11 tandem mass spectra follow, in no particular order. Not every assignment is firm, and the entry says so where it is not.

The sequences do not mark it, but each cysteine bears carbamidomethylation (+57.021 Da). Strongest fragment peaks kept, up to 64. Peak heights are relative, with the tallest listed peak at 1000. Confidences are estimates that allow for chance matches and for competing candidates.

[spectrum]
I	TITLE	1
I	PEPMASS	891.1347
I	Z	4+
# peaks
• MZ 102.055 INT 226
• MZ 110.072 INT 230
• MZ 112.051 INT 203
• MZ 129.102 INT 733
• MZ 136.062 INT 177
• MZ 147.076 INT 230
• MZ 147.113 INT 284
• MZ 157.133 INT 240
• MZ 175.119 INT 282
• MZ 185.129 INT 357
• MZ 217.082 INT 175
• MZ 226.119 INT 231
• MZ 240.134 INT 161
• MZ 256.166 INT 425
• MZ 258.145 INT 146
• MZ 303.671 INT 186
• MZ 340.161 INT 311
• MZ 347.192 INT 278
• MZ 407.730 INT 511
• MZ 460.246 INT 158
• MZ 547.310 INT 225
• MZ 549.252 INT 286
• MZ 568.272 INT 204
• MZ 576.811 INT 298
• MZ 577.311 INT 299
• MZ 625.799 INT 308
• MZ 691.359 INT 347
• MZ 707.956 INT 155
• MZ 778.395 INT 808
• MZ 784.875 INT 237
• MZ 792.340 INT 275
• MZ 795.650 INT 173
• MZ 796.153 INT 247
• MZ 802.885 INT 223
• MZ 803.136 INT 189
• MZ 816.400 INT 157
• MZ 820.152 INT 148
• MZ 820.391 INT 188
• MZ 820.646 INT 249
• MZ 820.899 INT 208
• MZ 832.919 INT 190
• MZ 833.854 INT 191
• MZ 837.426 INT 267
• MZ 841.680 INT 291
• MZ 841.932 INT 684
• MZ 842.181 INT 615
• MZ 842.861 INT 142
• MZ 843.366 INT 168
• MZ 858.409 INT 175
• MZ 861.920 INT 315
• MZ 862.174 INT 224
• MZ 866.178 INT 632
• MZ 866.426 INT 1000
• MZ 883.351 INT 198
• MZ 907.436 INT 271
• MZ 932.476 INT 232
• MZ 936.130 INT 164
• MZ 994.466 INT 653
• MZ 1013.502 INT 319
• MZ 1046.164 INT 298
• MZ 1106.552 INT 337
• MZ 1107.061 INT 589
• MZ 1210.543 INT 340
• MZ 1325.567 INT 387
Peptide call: no confident match

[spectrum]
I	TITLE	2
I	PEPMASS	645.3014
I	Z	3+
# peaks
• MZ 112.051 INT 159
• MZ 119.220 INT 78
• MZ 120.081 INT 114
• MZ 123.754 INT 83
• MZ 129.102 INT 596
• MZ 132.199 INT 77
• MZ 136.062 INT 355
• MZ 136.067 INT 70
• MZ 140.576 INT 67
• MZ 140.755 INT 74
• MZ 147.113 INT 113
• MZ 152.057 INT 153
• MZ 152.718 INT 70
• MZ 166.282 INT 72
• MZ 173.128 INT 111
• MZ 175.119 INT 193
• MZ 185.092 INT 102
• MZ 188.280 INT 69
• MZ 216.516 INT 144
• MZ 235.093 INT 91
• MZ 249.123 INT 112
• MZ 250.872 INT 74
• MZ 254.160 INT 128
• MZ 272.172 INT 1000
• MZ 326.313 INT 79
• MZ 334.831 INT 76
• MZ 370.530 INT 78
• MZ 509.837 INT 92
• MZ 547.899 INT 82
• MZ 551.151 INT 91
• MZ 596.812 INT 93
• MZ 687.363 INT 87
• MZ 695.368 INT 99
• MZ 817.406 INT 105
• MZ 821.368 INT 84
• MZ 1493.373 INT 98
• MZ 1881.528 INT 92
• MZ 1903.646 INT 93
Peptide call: no peptide assigned

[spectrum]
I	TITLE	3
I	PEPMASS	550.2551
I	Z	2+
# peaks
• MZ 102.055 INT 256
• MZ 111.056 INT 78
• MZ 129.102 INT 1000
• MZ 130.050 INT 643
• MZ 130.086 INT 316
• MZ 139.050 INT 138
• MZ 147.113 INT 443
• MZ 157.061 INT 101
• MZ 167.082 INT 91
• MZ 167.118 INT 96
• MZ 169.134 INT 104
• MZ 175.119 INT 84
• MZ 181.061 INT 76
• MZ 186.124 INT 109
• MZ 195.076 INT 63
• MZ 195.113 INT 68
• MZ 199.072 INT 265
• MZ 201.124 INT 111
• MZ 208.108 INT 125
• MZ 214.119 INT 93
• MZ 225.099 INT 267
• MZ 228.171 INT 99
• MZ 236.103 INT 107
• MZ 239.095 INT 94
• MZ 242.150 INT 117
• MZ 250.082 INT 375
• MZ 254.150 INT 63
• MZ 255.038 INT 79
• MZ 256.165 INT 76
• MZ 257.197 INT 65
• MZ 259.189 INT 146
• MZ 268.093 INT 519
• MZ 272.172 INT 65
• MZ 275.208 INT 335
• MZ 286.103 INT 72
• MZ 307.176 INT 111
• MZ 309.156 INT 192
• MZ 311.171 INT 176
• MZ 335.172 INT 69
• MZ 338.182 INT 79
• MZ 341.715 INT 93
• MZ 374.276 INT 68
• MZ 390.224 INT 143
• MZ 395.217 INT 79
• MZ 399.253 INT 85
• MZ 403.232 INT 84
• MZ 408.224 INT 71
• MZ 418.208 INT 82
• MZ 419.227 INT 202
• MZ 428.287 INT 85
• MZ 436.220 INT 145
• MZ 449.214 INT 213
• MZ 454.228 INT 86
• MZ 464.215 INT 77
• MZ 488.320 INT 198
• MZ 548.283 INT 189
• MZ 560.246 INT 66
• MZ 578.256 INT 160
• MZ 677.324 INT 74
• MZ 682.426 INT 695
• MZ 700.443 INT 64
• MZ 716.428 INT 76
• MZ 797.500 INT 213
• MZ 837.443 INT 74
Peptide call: no peptide assigned

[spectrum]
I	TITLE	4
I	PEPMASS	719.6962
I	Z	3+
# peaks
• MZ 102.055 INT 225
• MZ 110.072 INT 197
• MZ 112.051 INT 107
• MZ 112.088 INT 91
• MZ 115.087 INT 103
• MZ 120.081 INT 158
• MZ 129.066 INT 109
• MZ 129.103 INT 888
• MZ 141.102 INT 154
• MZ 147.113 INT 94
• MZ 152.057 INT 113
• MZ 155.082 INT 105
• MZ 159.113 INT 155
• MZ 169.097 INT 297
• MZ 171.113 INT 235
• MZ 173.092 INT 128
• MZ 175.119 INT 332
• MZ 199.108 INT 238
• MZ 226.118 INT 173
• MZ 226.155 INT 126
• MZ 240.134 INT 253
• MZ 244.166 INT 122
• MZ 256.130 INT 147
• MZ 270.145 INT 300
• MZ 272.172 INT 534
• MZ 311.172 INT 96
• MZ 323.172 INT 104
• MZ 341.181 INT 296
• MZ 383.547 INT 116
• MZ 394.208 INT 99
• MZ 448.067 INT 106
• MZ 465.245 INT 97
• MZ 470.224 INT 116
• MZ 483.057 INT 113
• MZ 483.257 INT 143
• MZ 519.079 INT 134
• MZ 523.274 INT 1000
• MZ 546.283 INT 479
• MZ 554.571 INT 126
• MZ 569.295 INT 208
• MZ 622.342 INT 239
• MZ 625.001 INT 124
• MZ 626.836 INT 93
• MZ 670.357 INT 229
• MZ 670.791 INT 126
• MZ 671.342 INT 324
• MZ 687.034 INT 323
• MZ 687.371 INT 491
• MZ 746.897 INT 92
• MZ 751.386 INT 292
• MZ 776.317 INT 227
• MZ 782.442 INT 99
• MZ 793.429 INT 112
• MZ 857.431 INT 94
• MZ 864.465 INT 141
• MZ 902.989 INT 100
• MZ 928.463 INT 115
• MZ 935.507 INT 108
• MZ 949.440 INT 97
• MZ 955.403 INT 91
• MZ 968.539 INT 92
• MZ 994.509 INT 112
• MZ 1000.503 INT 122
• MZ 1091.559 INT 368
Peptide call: no peptide assigned

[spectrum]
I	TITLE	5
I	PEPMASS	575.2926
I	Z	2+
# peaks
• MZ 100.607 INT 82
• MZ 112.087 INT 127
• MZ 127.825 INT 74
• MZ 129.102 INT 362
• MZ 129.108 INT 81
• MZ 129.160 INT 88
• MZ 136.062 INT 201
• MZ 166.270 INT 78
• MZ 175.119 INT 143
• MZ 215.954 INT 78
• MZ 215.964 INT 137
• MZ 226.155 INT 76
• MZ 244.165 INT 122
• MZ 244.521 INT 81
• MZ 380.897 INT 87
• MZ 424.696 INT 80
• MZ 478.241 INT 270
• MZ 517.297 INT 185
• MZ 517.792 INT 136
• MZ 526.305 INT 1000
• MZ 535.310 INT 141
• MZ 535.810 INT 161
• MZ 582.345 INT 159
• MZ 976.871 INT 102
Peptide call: no reliable match

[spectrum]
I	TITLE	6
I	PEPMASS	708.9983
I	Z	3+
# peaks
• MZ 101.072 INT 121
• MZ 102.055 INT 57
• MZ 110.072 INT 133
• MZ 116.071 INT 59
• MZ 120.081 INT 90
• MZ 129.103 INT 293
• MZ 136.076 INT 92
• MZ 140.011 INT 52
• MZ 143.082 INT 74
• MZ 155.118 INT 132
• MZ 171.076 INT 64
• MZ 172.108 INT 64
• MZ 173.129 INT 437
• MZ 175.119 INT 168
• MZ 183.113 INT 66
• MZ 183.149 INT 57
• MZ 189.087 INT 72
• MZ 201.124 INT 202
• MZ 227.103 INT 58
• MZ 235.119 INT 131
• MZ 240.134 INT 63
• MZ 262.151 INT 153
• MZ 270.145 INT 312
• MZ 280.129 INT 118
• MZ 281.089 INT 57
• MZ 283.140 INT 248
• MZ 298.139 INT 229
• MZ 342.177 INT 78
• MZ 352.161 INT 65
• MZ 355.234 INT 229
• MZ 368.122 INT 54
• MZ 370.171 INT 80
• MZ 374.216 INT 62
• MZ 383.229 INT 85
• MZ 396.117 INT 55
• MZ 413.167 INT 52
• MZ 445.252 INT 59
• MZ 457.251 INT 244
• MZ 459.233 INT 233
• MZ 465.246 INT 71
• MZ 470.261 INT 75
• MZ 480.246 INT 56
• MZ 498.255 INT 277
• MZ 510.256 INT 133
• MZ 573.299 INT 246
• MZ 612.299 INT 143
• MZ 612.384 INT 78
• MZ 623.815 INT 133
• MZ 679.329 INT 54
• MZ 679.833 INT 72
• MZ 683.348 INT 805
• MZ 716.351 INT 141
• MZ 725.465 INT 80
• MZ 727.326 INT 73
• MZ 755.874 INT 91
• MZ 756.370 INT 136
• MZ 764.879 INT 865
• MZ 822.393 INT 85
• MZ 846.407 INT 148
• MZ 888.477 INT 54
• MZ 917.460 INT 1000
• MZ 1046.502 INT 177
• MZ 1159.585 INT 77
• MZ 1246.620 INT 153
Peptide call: not identified

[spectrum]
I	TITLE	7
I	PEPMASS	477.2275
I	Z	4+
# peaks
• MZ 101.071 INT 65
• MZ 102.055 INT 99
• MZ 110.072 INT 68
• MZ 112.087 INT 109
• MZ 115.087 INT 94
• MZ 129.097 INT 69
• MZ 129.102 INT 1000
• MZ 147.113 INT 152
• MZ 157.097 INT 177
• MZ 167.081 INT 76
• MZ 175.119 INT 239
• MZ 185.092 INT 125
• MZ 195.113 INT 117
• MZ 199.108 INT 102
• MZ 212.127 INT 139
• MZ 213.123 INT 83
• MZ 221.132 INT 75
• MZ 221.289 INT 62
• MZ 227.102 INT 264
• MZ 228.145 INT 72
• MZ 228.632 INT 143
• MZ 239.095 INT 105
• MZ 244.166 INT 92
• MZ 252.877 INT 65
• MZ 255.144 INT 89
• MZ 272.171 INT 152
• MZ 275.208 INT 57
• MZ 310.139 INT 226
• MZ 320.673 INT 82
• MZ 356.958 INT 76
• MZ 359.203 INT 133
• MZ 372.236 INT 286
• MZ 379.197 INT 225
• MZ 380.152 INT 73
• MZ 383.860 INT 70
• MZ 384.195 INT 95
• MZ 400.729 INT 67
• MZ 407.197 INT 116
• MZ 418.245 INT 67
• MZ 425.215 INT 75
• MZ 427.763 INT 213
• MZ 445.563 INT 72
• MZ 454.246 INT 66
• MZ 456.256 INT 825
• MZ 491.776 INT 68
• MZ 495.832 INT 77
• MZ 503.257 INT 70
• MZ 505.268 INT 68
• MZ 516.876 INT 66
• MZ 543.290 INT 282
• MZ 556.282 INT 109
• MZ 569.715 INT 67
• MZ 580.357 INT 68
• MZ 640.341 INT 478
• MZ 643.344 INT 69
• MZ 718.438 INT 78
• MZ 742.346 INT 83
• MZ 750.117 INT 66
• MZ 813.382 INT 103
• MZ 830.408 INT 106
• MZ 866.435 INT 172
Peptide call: no confident match

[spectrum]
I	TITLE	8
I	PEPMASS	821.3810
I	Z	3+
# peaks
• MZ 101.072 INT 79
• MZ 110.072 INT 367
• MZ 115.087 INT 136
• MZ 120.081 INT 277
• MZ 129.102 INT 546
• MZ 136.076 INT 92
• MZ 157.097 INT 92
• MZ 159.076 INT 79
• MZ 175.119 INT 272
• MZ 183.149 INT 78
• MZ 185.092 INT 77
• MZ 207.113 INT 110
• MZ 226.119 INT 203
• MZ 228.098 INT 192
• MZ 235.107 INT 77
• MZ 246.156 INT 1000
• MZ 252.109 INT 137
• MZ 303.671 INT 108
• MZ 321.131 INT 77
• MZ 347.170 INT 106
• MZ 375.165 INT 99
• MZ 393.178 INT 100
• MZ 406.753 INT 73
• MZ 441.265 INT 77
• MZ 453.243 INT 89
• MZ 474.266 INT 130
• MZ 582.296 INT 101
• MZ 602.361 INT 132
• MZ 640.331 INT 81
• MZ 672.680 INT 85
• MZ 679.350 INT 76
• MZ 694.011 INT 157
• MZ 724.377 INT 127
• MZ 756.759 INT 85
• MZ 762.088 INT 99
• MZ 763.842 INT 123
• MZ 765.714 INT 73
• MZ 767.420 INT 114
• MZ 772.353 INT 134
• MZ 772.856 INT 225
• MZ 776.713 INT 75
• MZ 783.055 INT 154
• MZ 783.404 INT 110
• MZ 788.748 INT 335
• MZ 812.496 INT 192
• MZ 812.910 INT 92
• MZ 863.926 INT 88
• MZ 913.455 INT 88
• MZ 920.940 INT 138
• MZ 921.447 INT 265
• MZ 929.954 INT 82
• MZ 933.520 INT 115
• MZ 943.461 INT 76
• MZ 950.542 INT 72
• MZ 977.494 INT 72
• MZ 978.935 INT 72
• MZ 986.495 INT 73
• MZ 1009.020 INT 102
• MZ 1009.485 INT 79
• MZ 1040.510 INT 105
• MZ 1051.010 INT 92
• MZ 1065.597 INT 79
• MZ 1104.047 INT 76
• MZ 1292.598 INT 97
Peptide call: ASSFLDTSKDCSPSS[Phospho]PLKLDAR
ID confidence: 95%
Molecular formula: C100H165N28O40PS; Precursor mass error: +0.6 ppm; From protein: DmX-like protein 1 (DMXL1, Q9Y485)
Marked peaks: Imm-F (120.081) | SP-CO internal (157.097) | b2 (159.076) | y1 (175.119) | SP internal (185.092) | SF-CO internal (207.113) | b3-H2O (228.098) | SF internal (235.107) | y2 (246.156) | b4-H2O (375.165) | b4 (393.178) | y7++ (406.753) | y8-H3PO4++ (441.265) | y4 (474.266) | y10++ (582.296) | y5 (602.361) | y7 (812.496) | y17-H3PO4++ (929.954) | y17++ (978.935) | y18-H3PO4++ (986.495) | y10-H3PO4 (1065.597)

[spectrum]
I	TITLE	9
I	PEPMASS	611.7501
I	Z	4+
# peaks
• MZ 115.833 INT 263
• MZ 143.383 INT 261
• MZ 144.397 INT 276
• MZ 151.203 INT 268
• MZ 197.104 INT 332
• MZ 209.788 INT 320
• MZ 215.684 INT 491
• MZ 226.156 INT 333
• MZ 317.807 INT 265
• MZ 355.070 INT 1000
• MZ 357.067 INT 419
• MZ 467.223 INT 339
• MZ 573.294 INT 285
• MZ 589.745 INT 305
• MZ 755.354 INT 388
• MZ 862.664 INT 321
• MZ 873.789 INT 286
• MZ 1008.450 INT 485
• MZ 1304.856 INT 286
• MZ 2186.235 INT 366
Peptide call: unassigned

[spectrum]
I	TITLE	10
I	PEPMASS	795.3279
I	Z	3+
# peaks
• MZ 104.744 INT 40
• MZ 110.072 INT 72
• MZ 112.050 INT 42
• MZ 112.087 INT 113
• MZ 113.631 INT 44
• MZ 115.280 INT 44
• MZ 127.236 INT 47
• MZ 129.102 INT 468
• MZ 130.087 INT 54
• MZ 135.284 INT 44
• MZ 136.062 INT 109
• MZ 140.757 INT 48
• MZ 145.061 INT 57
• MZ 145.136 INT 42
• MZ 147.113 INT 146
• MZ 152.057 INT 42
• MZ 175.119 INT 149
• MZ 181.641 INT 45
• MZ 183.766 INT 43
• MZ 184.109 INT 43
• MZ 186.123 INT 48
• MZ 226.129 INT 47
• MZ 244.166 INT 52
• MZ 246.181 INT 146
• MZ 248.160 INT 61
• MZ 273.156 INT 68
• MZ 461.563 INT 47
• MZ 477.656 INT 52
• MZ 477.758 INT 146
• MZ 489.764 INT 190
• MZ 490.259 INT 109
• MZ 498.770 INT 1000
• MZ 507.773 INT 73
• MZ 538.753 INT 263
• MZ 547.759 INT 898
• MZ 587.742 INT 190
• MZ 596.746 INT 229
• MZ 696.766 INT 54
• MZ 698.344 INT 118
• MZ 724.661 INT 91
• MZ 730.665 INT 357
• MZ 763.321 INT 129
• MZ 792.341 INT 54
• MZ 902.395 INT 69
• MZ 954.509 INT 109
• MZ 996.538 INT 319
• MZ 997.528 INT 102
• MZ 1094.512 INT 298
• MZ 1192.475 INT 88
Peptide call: no reliable match

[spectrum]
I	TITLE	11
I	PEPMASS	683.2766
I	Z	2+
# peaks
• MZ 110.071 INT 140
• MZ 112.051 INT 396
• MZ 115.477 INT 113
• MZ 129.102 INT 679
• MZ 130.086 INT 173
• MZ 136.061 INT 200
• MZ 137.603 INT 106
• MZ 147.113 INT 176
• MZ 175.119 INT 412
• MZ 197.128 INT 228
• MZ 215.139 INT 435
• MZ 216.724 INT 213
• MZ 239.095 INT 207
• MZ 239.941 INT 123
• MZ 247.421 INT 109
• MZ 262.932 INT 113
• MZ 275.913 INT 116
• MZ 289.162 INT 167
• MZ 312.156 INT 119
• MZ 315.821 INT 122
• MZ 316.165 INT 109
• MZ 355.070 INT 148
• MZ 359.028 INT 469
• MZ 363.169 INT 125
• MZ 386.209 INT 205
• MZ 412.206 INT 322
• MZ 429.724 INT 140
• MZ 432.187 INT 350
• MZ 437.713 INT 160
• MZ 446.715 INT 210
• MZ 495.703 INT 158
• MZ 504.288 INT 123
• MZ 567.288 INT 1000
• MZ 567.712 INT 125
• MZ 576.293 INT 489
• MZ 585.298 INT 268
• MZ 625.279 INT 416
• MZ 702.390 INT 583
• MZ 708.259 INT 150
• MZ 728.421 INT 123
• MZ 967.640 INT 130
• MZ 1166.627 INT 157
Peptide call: EIS[Phospho]SS[Phospho]PTSKNR
ID confidence: 85%
Other candidates: EISS[Phospho]S[Phospho]PTSKNR [10%]; EIS[Phospho]S[Phospho]SPTSKNR [5%]
Molecular formula: C48H86N16O26P2; Precursor mass error: +0.9 ppm; From protein: Serine/arginine repetitive matrix protein 2 (SRRM2, Q9UQ35)
Marked peaks (best match): y1 (175.119) | a2 (215.139) | y2 (289.162) | b3-H3PO4 (312.156) | y7-H3PO4++ (386.209) | y8-H3PO4++ (429.724) | y4 (504.288) | y6 (702.390)

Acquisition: Sample: Homo sapiens. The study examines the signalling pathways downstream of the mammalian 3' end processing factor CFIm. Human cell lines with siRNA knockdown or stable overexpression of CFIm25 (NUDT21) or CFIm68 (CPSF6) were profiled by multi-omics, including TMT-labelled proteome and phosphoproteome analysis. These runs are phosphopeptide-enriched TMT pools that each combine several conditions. Tandem mass spectra were obtained on Q Exactive HF.